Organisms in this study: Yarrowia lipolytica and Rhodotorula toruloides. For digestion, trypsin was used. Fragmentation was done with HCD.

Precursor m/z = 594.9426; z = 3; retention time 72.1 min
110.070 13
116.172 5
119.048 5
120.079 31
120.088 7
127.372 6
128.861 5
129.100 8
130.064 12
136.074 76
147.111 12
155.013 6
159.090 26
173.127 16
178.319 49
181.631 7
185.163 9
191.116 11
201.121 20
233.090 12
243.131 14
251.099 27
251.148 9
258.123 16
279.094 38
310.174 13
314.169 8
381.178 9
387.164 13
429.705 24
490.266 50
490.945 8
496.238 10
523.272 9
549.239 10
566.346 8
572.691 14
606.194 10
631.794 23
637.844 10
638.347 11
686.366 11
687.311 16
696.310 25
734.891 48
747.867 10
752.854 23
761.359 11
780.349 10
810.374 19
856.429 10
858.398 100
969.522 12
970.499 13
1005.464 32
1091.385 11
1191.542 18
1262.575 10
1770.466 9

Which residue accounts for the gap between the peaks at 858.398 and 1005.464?
Spacing 147.066 -> phenylalanine (F), residue mass 147.068.

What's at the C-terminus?
K (lysine).

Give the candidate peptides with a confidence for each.
  YDLEAWFPHQGEYK, probability 99%

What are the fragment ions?
147.111,y1
310.174,y2
496.238,y4
761.359,y6
381.178,y6(2+)
858.398,y7
429.705,y7(2+)
1005.464,y8
1191.542,y9
1262.575,y10
631.794,y10(2+)
696.310,y11(2+)
752.854,y12(2+)
810.374,y13(2+)
279.094,b2
129.100,y1-H2O
687.311,y11-H2O(2+)
251.099,a2
243.131,internal-LE
258.123,internal-AW
314.169,internal-LEA
387.164,internal-EAW
549.239,internal-PHQGE
110.070,Imm-H
120.079,Imm-F
136.074,Imm-Y
159.090,Imm-W

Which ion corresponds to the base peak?
The peak at m/z 858.398 is assigned to y7, which represents the last 7 residues (PHQGEYK), charge 1+.